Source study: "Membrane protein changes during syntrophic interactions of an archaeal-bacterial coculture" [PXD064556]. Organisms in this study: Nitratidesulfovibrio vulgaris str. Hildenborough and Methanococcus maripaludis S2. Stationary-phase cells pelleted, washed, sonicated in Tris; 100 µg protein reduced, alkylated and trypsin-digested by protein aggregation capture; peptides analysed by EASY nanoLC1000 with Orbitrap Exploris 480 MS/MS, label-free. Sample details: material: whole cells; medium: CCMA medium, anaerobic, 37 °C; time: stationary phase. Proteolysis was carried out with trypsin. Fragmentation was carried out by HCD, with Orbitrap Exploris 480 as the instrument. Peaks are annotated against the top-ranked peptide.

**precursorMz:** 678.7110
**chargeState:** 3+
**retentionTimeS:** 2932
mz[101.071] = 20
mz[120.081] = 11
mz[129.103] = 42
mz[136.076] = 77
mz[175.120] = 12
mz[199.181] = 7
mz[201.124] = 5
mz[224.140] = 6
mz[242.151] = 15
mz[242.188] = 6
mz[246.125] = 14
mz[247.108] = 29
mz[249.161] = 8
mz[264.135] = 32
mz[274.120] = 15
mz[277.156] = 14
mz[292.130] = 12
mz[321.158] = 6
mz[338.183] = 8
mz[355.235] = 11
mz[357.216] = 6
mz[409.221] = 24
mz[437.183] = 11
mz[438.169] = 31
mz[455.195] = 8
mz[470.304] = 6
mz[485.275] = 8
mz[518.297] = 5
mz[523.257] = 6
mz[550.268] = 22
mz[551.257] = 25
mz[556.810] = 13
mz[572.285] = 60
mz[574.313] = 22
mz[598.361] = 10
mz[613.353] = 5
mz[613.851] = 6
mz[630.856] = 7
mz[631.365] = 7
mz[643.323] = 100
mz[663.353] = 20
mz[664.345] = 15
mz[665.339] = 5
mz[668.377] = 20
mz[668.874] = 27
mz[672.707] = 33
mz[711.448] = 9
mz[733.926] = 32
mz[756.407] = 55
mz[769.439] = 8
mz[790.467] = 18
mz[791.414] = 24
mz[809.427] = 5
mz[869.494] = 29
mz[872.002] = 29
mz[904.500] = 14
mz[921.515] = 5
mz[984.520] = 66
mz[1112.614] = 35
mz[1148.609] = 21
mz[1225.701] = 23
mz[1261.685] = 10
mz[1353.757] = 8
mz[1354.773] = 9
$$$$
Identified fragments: [(175.120, "y1"), (338.183, "y2"), (409.221, "y3"), (572.285, "y4"), (643.323, "y5"), (756.407, "y6"), (869.494, "y7"), (984.520, "y8"), (1112.614, "y9"), (556.810, "y9(2+)"), (1225.701, "y10"), (613.353, "y10(2+)"), (1353.757, "y11"), (733.926, "y12(2+)"), (790.467, "y13(2+)"), (872.002, "y14(2+)"), (292.130, "b2"), (455.195, "b3"), (809.427, "b6"), (321.158, "y2-17"), (668.377, "y11-18(2+)"), (668.874, "y11-17(2+)"), (274.120, "b2-18"), (437.183, "b3-18"), (438.169, "b3-17"), (550.268, "b4-18"), (551.257, "b4-17"), (663.353, "b5-18"), (791.414, "b6-18"), (904.500, "b7-18"), (1148.609, "b9-17"), (574.313, "b9-18(2+)"), (1261.685, "b10-17"), (630.856, "b10-18(2+)"), (101.071, "a1"), (264.135, "a2"), (672.707, "prec-18(3+)"), (242.151, "int. IQ"), (242.188, "int. LK"), (249.161, "int. YL-28"), (277.156, "int. YL"), (355.235, "int. LIQ"), (357.216, "int. LKD"), (485.275, "int. QLKD"), (518.297, "int. YLIQ"), (136.076, "Y immonium"), (613.851, "y10(2+) M+1")]
First choice: QYYLIQLKDLLAYAYR (confidence 0.99)
PTMs: none; Monoisotopic mass: 2033.0986 Da; Mass error: +6.2 ppm; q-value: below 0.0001; Protein match: Phenylacetate-coenzyme A ligase, putative (DVU_3253, Q726B2)